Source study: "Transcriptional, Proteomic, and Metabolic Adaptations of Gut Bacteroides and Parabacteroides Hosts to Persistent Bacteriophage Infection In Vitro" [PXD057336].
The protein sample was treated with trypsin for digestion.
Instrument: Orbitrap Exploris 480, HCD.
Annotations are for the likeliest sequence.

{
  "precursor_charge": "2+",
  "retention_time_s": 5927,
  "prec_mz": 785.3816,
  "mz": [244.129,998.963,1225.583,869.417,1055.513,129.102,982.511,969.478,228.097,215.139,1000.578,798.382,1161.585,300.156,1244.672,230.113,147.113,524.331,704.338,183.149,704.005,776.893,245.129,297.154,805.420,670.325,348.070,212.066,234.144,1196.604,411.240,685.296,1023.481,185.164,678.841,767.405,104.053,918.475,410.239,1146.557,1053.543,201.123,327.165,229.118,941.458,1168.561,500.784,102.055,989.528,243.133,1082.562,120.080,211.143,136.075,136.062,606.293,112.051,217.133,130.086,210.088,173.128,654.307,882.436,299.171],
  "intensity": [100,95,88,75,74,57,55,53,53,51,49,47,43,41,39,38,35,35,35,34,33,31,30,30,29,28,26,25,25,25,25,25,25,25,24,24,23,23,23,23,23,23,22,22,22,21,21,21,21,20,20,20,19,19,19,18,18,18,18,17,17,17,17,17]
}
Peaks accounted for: 102.06 -> E immonium; 104.05 -> M immonium; 136.08 -> Y immonium; 228.10 -> b3-H2O; 300.16 -> internal DAL; 327.17 -> b4-H2O; 654.31 -> y12-NH3++; 685.30 -> y5; 704.34 -> y13-H2O++; 798.38 -> y6; 805.42 -> y7-CH4SO; 869.42 -> y7; 982.51 -> y8; 1053.54 -> y9; 1161.59 -> y11-CH4SO; 1168.56 -> y10; 1225.58 -> y11
Suggested sequence: GSTVGDALALM[Oxidation]AEYR (confident)
PTMs: oxidation on M11 | Formula: C66H108N18O24S | Mass error: -1.2 ppm | Explained intensity: 30% | Cleavages seen: 7 of 14 | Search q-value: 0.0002 | Precursor neutral mass: 1568.749 Da